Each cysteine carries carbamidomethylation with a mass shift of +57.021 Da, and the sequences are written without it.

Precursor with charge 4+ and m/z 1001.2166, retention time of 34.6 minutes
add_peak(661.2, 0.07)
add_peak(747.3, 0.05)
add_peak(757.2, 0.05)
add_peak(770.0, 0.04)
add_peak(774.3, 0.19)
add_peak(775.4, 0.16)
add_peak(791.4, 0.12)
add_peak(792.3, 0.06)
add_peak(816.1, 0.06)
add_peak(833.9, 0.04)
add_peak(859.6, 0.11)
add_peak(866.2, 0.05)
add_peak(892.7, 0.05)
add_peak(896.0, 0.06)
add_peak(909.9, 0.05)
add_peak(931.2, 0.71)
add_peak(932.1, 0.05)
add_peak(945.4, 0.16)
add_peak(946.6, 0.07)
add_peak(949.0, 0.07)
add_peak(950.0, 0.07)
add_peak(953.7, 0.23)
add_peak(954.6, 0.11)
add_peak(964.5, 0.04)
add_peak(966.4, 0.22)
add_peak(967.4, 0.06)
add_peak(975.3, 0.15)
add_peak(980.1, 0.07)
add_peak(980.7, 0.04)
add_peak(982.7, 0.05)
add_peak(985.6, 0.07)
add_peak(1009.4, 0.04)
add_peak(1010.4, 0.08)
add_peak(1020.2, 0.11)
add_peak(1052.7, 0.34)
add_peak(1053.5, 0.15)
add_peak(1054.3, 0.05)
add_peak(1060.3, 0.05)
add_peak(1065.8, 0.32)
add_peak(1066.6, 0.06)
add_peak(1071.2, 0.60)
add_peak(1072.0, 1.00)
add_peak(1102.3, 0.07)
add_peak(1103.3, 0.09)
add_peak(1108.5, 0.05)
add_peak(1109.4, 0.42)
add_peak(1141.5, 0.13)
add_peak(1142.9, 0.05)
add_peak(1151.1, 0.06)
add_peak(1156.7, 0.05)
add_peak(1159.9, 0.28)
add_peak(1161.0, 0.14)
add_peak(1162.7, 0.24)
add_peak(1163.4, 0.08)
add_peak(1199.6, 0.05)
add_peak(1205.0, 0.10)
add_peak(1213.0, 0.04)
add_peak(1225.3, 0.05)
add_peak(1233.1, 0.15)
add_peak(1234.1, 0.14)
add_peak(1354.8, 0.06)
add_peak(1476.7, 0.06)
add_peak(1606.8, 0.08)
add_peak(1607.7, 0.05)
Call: FGNAQCLPYEDNQFDVVVSTSTFHHYPYPDNVLK
How sure: 90%
Precursor mass error: +0.2 ppm | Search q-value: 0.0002 | Neutral mass: 4000.837 Da | Residues whose order the peaks leave open: F1-A4, Q5-L7, P8-Q13, S19-H25, P27-K34
What each peak is: 661.2 is b6-NH3 | 774.3 is b7-NH3 | 791.4 is b7 | 792.3 is b7 13C | 945.4 is y8 | 946.6 is y8 13C | 953.7 is y16(2+) | 1020.2 is b26(3+) | 1052.7 is y18(2+) | 1071.2 is y27(3+) | 1102.3 is y19(2+) | 1108.5 is y9 | 1159.9 is y20(2+) | 1163.4 is b10-NH3 | 1205.0 is y30(3+) | 1233.1 is y21(2+)

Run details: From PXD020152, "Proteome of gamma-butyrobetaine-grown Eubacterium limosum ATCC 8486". Biological source: Eubacterium limosum. The sample: strain: ATCC 8486; genome: CP019962.1; material: cells; treatment: gamma-butyrobetaine as growth substrate; dose: 50 mM; medium: defined anaerobic low salt medium. Proteins were proteolysed with trypsin. Instrument for these spectra: Orbitrap Fusion. Fragment m/z values are accurate only to about 0.5.